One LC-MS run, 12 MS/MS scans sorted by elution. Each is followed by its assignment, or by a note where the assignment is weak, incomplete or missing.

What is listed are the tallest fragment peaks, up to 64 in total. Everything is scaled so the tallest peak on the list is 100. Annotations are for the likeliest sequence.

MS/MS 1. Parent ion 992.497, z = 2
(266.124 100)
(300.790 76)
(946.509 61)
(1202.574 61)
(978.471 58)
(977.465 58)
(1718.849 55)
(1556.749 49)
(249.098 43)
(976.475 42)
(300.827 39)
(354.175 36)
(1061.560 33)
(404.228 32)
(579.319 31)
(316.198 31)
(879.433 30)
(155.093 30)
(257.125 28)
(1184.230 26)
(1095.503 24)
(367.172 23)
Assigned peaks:
b2-NH3+: 249.098
b2+: 266.124
b3+: 367.172
y3+: 404.228
b5+: 579.319
y9+: 946.509
b10+: 1095.503
Likeliest peptide: HQTVLENTN[+0.9840]GKNTAAWAK, 80%

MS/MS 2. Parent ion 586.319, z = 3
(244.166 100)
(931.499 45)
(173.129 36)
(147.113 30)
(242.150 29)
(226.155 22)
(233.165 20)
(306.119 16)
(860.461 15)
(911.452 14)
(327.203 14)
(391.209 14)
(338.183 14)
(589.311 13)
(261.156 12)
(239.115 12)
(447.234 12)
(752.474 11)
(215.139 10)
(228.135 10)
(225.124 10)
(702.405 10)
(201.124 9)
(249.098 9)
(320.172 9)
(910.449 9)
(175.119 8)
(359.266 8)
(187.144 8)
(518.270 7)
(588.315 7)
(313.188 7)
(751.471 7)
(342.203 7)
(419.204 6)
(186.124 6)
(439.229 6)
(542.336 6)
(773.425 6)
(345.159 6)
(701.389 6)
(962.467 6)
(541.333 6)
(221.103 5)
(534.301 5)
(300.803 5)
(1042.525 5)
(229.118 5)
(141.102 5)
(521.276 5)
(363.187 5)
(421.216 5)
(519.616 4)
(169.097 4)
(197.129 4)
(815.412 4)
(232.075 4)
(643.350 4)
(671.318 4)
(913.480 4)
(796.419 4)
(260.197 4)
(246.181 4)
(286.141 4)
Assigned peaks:
y1+: 147.113
a2+: 173.129
b2+: 201.124
y2-H2O+: 226.155
y2+: 244.166
b3-H2O+: 320.172
b3+: 338.183
internal-LC[+57.0215]A: 345.159
b4-H2O+: 421.216
b4+: 439.229
y13+++: 519.616
y9-NH3++: 521.276
b5-H2O+: 534.301
y5+: 588.315
Likeliest peptide: SIHTLFGDK[+57.0215]LC[+57.0215]AIPK, 65% / SIHTLFGD[+57.0215]KLC[+57.0215]AIPK, 5%
The doubt is over which residue is modified.

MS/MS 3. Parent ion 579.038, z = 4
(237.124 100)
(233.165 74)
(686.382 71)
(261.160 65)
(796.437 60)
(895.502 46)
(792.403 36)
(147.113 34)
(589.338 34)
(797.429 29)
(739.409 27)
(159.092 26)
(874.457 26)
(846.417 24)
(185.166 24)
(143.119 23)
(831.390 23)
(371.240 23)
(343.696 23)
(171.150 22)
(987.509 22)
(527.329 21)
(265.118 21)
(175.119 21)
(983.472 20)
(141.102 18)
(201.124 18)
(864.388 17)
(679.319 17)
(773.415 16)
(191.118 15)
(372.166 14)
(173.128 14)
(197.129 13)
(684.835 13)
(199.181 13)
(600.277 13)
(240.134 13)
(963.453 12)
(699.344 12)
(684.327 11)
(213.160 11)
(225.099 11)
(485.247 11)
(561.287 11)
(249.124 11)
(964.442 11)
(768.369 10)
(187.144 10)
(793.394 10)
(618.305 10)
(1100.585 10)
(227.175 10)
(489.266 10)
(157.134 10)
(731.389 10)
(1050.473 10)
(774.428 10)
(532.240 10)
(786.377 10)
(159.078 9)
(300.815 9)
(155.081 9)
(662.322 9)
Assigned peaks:
a2+: 141.102
y1+: 147.113
imm W: 159.092
y4+: 489.266
y5+: 618.305
b6+: 684.327
y11++: 684.835
y6+: 731.389
b7+: 831.390
y7+: 846.417
y8+: 983.472
Likeliest peptide: APEKEEFLAWQHDLEVNEK as its M+1 isotope, 90%
Mods: none
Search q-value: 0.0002
Residues the ladder does not order: A1-E6, A9-Q11, V16-E18

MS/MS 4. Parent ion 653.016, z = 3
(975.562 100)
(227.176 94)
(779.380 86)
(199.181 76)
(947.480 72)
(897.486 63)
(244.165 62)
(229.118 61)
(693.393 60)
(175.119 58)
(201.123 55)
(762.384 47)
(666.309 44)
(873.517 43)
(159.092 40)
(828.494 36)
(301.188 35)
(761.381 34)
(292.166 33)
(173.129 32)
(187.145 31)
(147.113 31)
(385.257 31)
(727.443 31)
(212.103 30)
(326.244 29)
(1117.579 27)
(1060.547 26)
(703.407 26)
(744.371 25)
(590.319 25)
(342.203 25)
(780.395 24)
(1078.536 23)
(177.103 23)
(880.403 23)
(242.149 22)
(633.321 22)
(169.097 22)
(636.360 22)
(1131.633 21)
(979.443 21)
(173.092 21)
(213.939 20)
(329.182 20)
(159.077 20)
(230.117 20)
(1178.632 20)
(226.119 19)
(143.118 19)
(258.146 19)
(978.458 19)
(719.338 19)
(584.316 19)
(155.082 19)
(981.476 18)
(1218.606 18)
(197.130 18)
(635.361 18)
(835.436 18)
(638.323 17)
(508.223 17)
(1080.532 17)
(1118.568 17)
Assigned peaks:
y1+: 147.113
internal-ALG: 242.149
y2+: 244.165
y5+: 636.360
b6+: 666.309
y6+: 693.393
b7-H2O+: 761.381
b7+: 779.380
y8+: 897.486
b9+: 947.480
b10+: 1060.547
b11+: 1117.579
Likeliest peptide: LND[-18.0106]GHFIPALGFGTYKPK, 80%

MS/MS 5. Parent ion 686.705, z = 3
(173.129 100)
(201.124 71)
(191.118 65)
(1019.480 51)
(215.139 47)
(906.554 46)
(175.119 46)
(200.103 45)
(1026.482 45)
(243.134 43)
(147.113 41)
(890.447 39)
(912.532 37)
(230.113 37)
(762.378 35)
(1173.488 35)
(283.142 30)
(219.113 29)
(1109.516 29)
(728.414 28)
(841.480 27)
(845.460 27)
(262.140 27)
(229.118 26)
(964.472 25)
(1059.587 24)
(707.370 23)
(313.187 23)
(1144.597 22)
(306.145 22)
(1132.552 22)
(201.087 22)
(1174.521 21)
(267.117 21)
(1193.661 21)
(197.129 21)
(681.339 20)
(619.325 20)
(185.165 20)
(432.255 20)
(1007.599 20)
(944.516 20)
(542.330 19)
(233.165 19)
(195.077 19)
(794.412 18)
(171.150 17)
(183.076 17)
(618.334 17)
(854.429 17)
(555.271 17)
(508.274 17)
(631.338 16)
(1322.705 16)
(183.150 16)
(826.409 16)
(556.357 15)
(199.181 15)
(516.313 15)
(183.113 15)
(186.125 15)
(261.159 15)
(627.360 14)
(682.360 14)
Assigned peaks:
y1+: 147.113
a2+: 191.118
b2+: 219.113
b6-H2O+: 619.325
y8+: 906.554
y9+: 1007.599
y11+: 1193.661
y12+: 1322.705
Likeliest peptide: AFTGFIVEADTPGIH[+57.0215]IGKK, 20% / AFTGFIVEADTPGIHIGK[+57.0215]K, 15%
The doubt is over which residue is modified.

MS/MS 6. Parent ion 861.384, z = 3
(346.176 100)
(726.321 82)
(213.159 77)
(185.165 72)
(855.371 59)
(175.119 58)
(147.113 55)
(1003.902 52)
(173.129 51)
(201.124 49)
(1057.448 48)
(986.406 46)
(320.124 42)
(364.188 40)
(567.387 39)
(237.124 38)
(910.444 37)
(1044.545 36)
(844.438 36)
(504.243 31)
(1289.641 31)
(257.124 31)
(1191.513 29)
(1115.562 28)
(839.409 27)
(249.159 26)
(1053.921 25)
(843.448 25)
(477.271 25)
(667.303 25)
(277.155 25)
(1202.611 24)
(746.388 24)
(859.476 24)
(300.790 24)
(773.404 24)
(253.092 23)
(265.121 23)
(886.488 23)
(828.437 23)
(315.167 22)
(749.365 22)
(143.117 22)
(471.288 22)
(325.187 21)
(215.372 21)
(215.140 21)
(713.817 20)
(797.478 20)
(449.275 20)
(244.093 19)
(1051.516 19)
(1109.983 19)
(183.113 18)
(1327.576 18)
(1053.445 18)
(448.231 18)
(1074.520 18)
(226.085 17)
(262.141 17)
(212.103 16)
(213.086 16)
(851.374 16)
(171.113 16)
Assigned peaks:
y1+: 147.113
a2+: 173.129
b2-H2O+: 183.113
b2+: 201.124
internal-EGG-H2O: 226.085
internal-EGG: 244.093
y2+: 262.141
b3-H2O+: 346.176
b3+: 364.188
a4+: 449.275
b4+: 477.271
y4+: 504.243
y5+: 667.303
b13++: 713.817
b7+: 828.437
y7+: 855.371
y8+: 986.406
y18++: 1003.902
y19++: 1053.445
y9+: 1057.448
y20++: 1109.983
y21++: 1191.513
y13+: 1327.576
Likeliest peptide: VTYLVHDFEEGGGVAMGMYNQDK + a sodium ion in place of a proton (+21.982 Da) (site open), 90%

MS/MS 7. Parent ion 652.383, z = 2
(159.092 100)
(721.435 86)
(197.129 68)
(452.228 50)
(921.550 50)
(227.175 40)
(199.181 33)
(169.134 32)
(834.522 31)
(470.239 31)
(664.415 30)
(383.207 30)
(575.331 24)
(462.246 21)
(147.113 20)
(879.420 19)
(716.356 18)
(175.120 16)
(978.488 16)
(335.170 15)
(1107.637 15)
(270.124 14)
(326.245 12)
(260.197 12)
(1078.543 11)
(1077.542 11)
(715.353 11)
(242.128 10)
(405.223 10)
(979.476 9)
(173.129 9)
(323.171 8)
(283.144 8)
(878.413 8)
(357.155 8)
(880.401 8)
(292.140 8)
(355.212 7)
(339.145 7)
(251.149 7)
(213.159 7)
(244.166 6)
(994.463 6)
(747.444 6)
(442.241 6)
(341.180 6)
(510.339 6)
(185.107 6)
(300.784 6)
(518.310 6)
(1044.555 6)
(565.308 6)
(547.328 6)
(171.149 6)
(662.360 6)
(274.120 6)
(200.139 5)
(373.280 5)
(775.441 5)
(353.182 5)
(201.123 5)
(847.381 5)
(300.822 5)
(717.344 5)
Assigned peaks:
y1+: 147.113
imm W: 159.092
a2+: 169.134
internal-SI-CO: 173.129
b2+: 197.129
internal-LI-CO: 199.181
internal-SI: 201.123
internal-LI: 227.175
internal-HL: 251.149
y2+: 260.197
internal-WS: 274.120
internal-PGH: 292.140
a3+: 355.212
y3+: 373.280
b3+: 383.207
internal-PGHL: 405.223
b4-H2O+: 452.228
b4+: 470.239
y4+: 510.339
internal-PGHLI: 518.310
b5-H2O+: 565.308
y6+: 664.415
y7+: 721.435
y8+: 834.522
y9+: 921.550
b10+: 1044.555
y10+: 1107.637
Likeliest peptide: [+26.0157]-LGWSIGPGHLIK, 90%
Mods: an acetaldehyde adduct on the N-terminus
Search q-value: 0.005
Residues the ladder does not order: L1-G2, P7-G8

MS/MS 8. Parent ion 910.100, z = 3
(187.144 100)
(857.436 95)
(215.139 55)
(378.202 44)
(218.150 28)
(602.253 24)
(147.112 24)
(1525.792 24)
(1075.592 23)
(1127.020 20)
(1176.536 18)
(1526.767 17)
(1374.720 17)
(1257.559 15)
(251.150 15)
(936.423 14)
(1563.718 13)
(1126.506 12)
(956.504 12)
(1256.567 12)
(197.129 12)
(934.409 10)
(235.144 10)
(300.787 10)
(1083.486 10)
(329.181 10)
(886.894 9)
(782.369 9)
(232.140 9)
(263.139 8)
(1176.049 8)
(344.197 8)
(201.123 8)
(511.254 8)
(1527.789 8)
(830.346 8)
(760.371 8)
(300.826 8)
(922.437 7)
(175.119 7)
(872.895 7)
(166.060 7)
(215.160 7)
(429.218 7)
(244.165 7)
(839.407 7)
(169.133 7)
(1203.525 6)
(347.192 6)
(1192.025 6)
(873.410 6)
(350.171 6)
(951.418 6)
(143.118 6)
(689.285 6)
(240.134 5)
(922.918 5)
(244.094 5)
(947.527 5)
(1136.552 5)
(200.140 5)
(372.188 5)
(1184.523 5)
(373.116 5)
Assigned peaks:
y1+: 147.112
a2+: 187.144
b2-H2O+: 197.129
y2-H2O+: 200.140
y2-NH3+: 201.123
b2+: 215.139
y2+: 218.150
internal-YV-CO: 235.144
internal-YV: 263.139
y3-H2O+: 329.181
y3+: 347.192
internal-YVS: 350.171
y8-NH3++: 372.188
b3+: 378.202
y9++: 429.218
internal-PGGVAE: 511.254
y8+: 760.371
y9+: 857.436
y10+: 956.504
y23++: 1126.506
y24++: 1176.049
y25++: 1257.559
y16+: 1525.792
Likeliest peptide: TIYVSGQIGMDPSSGQLVPGGVAEEAK plus a calcium ion in place of two protons (+37.947 Da), site not determined, 40%

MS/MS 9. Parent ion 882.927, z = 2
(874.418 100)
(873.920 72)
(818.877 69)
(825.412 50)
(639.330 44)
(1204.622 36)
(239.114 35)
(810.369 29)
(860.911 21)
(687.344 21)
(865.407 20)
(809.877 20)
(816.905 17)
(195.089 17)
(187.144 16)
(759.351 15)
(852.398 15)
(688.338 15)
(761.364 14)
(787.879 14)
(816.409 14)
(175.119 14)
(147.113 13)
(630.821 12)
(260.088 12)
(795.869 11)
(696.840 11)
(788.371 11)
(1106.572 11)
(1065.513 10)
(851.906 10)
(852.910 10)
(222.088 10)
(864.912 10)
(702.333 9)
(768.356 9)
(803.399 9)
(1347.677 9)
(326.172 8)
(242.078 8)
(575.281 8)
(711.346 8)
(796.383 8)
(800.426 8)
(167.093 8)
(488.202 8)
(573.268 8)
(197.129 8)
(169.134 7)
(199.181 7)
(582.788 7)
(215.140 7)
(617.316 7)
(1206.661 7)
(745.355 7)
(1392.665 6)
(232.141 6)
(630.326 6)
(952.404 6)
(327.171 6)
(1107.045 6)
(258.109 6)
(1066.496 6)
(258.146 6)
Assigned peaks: no ion series assigned
Likeliest peptide: unknown

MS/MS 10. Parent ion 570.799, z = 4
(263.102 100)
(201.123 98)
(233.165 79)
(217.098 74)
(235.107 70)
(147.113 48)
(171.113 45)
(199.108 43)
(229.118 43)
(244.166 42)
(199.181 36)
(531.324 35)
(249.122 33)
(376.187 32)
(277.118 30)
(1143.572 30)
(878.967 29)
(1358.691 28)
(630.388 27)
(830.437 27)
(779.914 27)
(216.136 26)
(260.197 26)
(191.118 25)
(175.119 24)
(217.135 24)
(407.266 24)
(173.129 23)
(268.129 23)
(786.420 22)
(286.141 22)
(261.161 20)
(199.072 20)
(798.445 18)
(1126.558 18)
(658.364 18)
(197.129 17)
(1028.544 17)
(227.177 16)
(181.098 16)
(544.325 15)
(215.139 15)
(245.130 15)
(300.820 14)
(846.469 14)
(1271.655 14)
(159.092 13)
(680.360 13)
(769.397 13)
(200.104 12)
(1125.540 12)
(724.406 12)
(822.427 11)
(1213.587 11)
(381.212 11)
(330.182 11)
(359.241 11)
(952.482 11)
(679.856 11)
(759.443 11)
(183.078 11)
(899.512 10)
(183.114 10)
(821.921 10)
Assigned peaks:
y1+: 147.113
a2+: 249.122
y2+: 260.197
internal-PTS-H2O: 268.129
b2+: 277.118
internal-PTS: 286.141
y3+: 407.266
y4+: 544.325
y5+: 658.364
y11++: 679.856
y11++ iso1: 680.360
y6-NH3+: 769.397
y6+: 786.420
y7+: 899.512
y8+: 1028.544
y9-NH3+: 1126.558
y9+: 1143.572
y10+: 1271.655
y11+: 1358.691
Likeliest peptide: FELFPTSVSKDELQNHFIK as its M+1 isotope, 99%
Mods: none
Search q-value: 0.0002
Residues the ladder does not order: F1-E2, L3-V8

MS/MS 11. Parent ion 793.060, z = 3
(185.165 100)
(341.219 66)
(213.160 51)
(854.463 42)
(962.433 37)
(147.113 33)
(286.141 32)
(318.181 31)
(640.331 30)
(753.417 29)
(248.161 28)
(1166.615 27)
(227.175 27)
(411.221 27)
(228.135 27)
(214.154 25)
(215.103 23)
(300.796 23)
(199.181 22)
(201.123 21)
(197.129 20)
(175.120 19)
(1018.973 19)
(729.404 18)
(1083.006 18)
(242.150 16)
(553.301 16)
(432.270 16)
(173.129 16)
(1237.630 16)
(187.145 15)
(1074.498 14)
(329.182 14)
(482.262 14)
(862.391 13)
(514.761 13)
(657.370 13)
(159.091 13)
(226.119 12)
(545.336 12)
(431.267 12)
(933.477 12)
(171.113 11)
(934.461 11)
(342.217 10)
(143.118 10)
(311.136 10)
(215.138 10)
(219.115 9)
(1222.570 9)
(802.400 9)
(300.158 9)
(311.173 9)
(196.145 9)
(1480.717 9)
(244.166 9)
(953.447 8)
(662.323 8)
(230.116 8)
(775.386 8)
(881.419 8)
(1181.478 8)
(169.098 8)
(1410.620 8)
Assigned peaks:
y1+: 147.113
internal-IS-CO: 173.129
a2+: 185.165
internal-LT-CO: 187.145
internal-LT-H2O: 197.129
internal-IS: 201.123
b2+: 213.160
internal-QI-CO: 214.154
internal-LT: 215.138
internal-VQ: 228.135
internal-SAA: 230.116
internal-QI: 242.150
y2+: 248.161
internal-QIS-H2O: 311.173
internal-QIS: 329.182
b3+: 341.219
y3+: 411.221
y4+: 482.262
y5+: 553.301
y6+: 640.331
y7+: 753.417
y8+: 854.463
y17++: 962.433
y18++: 1018.973
y19-NH3++: 1074.498
y19++: 1083.006
b12+: 1410.620
Likeliest peptide: LVQISLTC[+57.0215]EDDNLTLSAAYTK and a sodium ion in place of a proton (+21.982 Da), position not fixed by the fragments, 90%

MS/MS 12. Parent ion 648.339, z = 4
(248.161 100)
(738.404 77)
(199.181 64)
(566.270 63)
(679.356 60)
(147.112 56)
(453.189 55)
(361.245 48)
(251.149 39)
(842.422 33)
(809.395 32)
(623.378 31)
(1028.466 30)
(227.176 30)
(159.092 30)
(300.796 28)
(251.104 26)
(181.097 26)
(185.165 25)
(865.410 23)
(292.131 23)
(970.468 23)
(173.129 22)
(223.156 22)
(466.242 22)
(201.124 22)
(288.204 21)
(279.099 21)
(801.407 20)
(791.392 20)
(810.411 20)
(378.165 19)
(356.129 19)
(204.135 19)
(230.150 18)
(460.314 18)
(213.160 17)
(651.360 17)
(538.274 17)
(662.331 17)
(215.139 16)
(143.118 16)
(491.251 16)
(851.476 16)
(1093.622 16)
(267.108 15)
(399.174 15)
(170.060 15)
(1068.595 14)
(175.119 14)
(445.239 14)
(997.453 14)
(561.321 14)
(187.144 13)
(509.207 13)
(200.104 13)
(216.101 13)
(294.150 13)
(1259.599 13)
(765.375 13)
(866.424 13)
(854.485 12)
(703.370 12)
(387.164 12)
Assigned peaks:
y1+: 147.112
imm W: 159.092
internal-VI-CO: 185.165
internal-IT-CO: 187.144
internal-LI-CO: 199.181
internal-VI: 213.160
internal-IT: 215.139
internal-HL-CO: 223.156
internal-LI: 227.176
y2-H2O+: 230.150
y2+: 248.161
internal-DY-CO: 251.104
internal-HL: 251.149
internal-EH: 267.108
internal-DY: 279.099
internal-YQ: 292.131
y3+: 361.245
internal-DYV: 378.165
internal-FGGH: 399.174
b3+: 453.189
y4+: 460.314
internal-IDYV: 491.251
a4+: 538.274
b4+: 566.270
y5+: 623.378
a5+: 651.360
b5+: 679.356
y6+: 738.404
y14-H2O++: 801.407
b6+: 842.422
y7+: 851.476
b7+: 970.468
y9+: 1093.622
Likeliest peptide: WEHLIYQFGGHQELIDYVITK as its M+1 isotope, 99%
Mods: none
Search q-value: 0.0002
Residues the ladder does not order: W1-H3, F8-Q12, E13-L14

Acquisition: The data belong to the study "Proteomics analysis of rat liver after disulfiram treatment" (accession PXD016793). Organism: Rattus norvegicus. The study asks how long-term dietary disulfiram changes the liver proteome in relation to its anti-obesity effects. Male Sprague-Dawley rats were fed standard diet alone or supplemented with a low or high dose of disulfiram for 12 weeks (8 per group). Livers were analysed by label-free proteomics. Conditions of this sample: strain: Sprague-Dawley; material: liver; treatment: disulfiram; dose: 100 mg/kg body weight; medium: standard diet; time: 12 weeks. Cleaved with trypsin. Tandem mass spectra were obtained on Q Exactive by means of HCD fragmentation.